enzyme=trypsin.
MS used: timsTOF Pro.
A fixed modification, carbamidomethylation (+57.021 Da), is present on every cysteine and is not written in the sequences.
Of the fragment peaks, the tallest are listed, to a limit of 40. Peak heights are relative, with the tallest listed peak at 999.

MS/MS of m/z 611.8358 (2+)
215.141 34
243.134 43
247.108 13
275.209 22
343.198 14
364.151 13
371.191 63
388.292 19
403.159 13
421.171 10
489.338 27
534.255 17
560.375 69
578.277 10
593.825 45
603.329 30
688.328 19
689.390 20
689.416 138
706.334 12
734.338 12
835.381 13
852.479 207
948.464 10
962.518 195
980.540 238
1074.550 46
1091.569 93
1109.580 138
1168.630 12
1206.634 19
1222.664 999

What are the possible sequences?
LEQYEATLKK (99%)

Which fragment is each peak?
parent+ (1222.66), y8+ (980.54), y7+ (852.48), y6+ (689.42), y9+ (1109.58), y9-H2O+ (1091.57), y5+ (560.38), b3+ (371.19), b2+ (243.13), a2+ (215.14), parent-NH3++ (603.33), y4+ (489.34), y2+ (275.21), y3+ (388.29), b4+ (534.26), a3+ (343.20), EQY-H2O internal (403.16), YEA internal (364.15), b7+ (835.38), b6+ (734.34), a6+ (706.33), b8+ (948.46), EQY internal (421.17)

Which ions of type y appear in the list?
y2, y3, y4, y5, y6, y7, y8 and y9.

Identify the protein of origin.
Efflux transporter, RND family, MFP subunit (Amuc_2041, B2UP80), residues 114 to 123.

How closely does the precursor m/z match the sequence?
Error in ppm: -2.8 (calculated m/z 611.8375).